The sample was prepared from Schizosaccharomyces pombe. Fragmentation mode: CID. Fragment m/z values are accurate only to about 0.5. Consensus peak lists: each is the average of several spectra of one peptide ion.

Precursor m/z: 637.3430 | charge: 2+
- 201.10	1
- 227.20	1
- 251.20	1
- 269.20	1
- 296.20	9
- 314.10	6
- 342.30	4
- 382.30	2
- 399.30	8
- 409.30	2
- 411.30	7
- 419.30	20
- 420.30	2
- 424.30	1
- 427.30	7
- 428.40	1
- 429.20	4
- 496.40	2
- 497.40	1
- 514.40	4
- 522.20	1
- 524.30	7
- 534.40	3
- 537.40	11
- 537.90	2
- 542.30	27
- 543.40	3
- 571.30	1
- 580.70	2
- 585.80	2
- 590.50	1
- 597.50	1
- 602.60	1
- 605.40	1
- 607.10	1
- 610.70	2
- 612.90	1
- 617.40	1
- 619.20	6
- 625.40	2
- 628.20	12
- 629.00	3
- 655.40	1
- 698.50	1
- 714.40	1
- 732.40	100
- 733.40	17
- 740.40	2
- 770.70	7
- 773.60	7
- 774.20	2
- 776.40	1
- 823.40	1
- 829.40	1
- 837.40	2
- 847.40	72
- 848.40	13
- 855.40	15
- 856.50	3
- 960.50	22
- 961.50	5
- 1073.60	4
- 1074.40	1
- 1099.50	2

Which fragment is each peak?
419.30 is y(3), 534.40 is y(4), 732.40 is y(6), 847.40 is y(7), 960.50 is y(8), 1073.60 is y(9), 537.40 is y(9)++, 314.10 is b(3), 427.30 is b(4), 542.30 is b(5), 855.40 is b(8), 296.20 is b(3)-H2O, 524.30 is b(5)-H2O, 399.30 is a(4), 514.40 is a(5), 628.20 is prec-H2O++, 420.30 is y(3) iso1, 428.40 is b(4) iso1, 543.40 is b(5) iso1, 733.40 is y(6) iso1, 848.40 is y(7) iso1, 856.50 is b(8) iso1, 961.50 is y(8) iso1, 1074.40 is y(9) iso1

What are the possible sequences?
LSLLDPTDPFR - 99%

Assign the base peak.
The signal at m/z 732.40 corresponds to y(6), namely the last 6 residues (PTDPFR), charge 1+.

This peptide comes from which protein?
U3 small nucleolar ribonucleoprotein protein imp3 (imp3, O13835), residues 61 to 71.